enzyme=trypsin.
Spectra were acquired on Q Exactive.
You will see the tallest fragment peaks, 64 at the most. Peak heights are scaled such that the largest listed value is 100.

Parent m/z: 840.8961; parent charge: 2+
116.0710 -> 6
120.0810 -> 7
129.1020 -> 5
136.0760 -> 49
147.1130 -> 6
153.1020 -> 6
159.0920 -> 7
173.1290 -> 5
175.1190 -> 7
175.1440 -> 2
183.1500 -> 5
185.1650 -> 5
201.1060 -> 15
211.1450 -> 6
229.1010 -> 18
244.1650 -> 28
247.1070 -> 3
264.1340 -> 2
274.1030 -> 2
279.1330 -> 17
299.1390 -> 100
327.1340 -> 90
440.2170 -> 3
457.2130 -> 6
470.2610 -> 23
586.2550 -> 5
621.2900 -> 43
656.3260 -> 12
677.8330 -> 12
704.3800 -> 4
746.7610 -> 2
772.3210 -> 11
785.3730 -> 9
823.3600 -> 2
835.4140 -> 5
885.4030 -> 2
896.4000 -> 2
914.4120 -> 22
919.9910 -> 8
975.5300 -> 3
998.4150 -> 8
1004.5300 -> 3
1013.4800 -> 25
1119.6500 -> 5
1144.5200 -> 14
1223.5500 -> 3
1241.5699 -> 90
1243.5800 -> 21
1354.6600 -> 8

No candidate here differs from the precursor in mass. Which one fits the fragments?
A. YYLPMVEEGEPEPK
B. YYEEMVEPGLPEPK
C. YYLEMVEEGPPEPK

The answer is YYLPMVEEGEPEPK, option A.

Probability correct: 0.99
What each peak is:
- 147.1130: y(1)
- 244.1650: y(2)
- 470.2610: y(4)
- 656.3260: y(6)
- 785.3730: y(7)
- 914.4120: y(8)
- 1013.4800: y(9)
- 1144.5200: y(10)
- 1241.5699: y(11)
- 621.2900: y(11) 2+
- 1354.6600: y(12)
- 677.8330: y(12) 2+
- 327.1340: b(2)
- 440.2170: b(3)
- 129.1020: y(1)-H2O
- 896.4000: y(8)-H2O
- 299.1390: a(2)
- 183.1500: int. LP-CO
- 201.1060: int. PM-CO
- 211.1450: int. LP
- 229.1010: int. PM
- 457.2130: int. PMVE
- 586.2550: int. PMVEE
- 136.0760: immonium Y